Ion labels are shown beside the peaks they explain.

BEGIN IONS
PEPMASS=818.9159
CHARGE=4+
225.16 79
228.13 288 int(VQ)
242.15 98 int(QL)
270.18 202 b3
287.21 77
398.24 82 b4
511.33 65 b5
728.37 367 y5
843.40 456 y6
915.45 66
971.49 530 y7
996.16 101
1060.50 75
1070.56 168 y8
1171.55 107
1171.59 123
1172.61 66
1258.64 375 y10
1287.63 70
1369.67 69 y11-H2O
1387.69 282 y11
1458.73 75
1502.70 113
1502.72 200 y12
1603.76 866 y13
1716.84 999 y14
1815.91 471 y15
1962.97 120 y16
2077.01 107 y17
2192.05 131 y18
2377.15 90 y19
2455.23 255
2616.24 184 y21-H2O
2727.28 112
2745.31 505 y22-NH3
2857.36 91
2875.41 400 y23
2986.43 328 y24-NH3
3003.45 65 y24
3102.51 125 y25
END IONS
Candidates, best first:
- GLVQLQQEK[+57.0215]DNFVITDESTVKDYYNIR: tentative, 45%
- GLVQLQQE[+57.0215]KDNFVITDESTVKDYYNIR: speculative, 25%
- GLVQLQQEKD[+57.0215]NFVITDESTVKDYYNIR: speculative, 15%

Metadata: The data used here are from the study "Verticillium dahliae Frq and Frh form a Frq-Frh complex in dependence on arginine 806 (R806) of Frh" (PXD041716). The sample was obtained from Verticillium dahliae JR2. Digestion was done with trypsin. Instrument for these spectra: Q Exactive HF. Fragment m/z values are singly charged equivalents where a charge could be assigned, and as recorded otherwise.